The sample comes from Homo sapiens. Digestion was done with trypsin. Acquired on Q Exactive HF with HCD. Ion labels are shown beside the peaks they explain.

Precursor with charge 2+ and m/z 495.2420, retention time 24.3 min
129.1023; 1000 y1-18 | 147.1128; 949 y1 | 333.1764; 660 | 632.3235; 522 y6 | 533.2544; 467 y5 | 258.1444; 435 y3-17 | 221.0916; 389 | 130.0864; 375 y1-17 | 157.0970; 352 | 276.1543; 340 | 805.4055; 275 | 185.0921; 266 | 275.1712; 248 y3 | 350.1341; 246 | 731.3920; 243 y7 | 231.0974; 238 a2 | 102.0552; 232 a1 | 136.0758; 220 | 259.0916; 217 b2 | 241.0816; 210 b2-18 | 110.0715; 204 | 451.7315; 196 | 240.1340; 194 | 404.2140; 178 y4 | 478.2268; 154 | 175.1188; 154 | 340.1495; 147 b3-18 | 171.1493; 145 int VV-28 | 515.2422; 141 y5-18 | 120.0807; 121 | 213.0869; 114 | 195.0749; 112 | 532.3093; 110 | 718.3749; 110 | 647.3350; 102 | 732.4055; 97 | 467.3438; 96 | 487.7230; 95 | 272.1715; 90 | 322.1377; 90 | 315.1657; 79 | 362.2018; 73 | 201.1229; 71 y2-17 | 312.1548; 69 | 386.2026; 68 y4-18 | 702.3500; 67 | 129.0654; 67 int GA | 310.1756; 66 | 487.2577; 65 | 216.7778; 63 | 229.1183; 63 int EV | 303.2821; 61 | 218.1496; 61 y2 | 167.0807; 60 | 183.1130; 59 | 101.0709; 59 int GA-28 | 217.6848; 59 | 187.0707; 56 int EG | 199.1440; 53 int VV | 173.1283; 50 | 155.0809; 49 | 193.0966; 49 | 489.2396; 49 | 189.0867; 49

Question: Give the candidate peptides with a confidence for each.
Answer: EEVVEEGAK
How sure: 99%

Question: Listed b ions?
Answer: b2.